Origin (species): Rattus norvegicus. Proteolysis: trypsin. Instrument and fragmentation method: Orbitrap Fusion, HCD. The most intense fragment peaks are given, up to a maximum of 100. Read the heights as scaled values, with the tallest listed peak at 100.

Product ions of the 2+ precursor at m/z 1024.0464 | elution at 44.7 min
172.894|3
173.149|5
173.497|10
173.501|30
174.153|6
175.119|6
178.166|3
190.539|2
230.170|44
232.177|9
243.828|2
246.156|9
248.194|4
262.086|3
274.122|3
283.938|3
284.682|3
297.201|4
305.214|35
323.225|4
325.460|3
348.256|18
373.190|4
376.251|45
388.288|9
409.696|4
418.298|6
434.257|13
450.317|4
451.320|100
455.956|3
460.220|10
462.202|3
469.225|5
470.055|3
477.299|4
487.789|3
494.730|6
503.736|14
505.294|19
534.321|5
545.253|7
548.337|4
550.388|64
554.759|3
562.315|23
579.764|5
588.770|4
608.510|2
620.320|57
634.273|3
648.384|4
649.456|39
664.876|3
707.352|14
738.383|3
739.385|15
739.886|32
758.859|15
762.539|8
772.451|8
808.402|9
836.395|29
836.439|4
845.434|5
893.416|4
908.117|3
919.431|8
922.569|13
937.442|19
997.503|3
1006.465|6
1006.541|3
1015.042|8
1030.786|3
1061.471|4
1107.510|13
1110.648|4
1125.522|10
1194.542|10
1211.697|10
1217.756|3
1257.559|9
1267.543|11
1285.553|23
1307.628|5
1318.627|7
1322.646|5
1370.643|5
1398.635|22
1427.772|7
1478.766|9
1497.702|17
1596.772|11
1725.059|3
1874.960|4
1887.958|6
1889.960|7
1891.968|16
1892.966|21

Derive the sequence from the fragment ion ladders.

From precursor m/z 1024.0464 and charge 2+, the neutral mass comes to 2046.078 Da.

y ladder as read from the C-terminus, with water plus a proton (19.018) as the base:
y1 451.320: +432.302 = K(+304.21)
y2 550.388: +99.068 = V
y3 649.456: +99.068 = V
y4 762.539: +113.083 = L/I
y5 922.569: +160.030 = C(+57.02)
y7 1110.648: +188.079 = possibly G + M, or S + T (order not shown)
y8 1211.697: +101.049 = T
y10 1427.772: +216.075 = possibly D + T, or E + S (order not shown)
Last y -> MH+ (whole peptide): 619.31 = possibly E + W, after taking off the terminal +304.21 (order not shown)

Reading the b ions from the N-terminus, with a proton (1.007) as the start:
b1 376.251: +375.244 = A with the terminal +304.21
b2 505.294: +129.043 = E
b3 620.320: +115.026 = D
b4 707.352: +87.032 = S
b5 836.395: +129.043 = E
b6 937.442: +101.047 = T
b8 1125.522: +188.080 = possibly G + M, or S + T (order not shown)
b9 1285.553: +160.031 = C(+57.02)
b10 1398.635: +113.082 = L/I
b11 1497.702: +99.067 = V
b12 1596.772: +99.070 = V
Beyond the last b ion, up to the whole peptide (MH+, less water): 432.30 = K(+304.21)

Putting the steps together: (+304.21)-AEDSET(188.080 Da)C(+57.02)LVVK(+304.21). This is not a full sequence. L stands for leucine or isoleucine, which have the same mass.

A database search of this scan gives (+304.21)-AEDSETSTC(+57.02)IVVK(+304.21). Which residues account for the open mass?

188.080 = ST (calculated 188.080)
Its calculated mass is 2046.080 Da, and the precursor gives 2046.078.

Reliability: 99%
Peaks accounted for: 451.320 y1 | 550.388 y2 | 649.456 y3 | 762.539 y4 | 922.569 y5 | 1110.648 y7 | 1211.697 y8 | 1427.772 y10 | 376.251 b1 | 505.294 b2 | 620.320 b3 | 707.352 b4 | 836.395 b5 | 937.442 b6 | 1125.522 b8 | 1285.553 b9 | 1398.635 b10 | 1497.702 b11 | 1596.772 b12 | 919.431 b6-H2O | 1006.465 b7-H2O | 1107.510 b8-H2O | 1267.543 b9-H2O | 348.256 a1 | 477.299 a2 | 808.402 a5 | 1257.559 a9 | 1370.643 a10 | 1015.042 precursor-H2O^2+ | 262.086 int TC(+57.02) | 274.122 int C(+57.02)I | 373.190 int C(+57.02)IV | 462.202 int STC(+57.02)I | 305.214 cleaved tag